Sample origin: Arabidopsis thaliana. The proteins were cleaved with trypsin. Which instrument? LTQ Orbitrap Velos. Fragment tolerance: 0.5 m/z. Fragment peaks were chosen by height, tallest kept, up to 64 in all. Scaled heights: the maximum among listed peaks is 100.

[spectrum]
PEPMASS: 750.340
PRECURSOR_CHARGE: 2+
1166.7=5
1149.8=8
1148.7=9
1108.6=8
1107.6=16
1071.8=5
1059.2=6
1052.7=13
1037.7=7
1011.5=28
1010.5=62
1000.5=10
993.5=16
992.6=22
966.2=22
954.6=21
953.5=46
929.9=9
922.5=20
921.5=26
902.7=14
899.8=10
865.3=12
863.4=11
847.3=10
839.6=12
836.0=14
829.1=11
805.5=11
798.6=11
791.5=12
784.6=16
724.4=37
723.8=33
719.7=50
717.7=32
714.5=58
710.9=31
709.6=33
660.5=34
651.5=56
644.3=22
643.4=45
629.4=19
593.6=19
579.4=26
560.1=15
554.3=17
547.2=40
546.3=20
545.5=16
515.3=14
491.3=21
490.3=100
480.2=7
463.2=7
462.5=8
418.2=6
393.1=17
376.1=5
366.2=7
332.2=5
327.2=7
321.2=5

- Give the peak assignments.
  393.1 = y_3, 490.3 = y_4, 547.2 = y_5, 921.5 = y_8, 1166.7 = y_11, 579.4 = b_6, 953.5 = b_9, 1010.5 = b_10, 1107.6 = b_11, 554.3 = b_11++, 376.1 = y_3-NH3, 643.4 = y_6-H2O, 724.4 = b_7-H2O, 491.3 = y_4 iso1, 922.5 = y_8 iso1, 954.6 = b_9 iso1, 1011.5 = b_10 iso1, 1108.6 = b_11 iso1

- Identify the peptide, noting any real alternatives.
  1. VPHGGMYPNGPPNY (prob. 98%)

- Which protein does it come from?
  UBP1-associated protein 2C (UBA2C, Q9LKA4), residues 391 to 404.

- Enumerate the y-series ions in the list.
  y3, y4, y5, y8 and y11.

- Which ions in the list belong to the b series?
  b6, b9, b10 and b11.

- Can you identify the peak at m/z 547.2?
  The ion y_5 accounts for m/z 547.2: the last 5 residues (GPPNY), charge 1+.